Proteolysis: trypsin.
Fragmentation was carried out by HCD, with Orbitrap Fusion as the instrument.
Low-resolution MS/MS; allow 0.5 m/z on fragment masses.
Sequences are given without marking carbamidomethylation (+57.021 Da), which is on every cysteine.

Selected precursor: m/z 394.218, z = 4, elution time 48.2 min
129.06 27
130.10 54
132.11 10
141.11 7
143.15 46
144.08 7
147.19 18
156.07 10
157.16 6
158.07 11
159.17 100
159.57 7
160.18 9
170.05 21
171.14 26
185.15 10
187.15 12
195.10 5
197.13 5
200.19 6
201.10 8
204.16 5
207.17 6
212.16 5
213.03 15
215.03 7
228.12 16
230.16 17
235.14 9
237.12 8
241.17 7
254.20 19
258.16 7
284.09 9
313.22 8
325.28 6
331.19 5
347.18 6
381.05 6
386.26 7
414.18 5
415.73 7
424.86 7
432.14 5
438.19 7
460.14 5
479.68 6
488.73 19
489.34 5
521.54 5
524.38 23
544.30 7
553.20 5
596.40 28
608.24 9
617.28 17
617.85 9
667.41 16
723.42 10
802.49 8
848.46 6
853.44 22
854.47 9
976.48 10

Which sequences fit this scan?
LGGIWAPRPSTGPHK
Match probability: 0.99

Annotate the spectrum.
y1-H2O (129.06), y1-NH3 (130.10), a2 (143.15), y1 (147.19), immonium W (159.17), b2 (171.14), a3 (200.19), b3 (228.12), y2 (284.09), a4 (313.22), y4 (438.19), y9++ (488.73), y10++ (524.38), y6-H2O or y11-H2O++ (608.24), y11++ (617.28), y7 (723.42), y9 (976.48)

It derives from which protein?
40S ribosomal protein S4 (AB1Y20_009861, A0AB34K5G3), residues 23 to 37.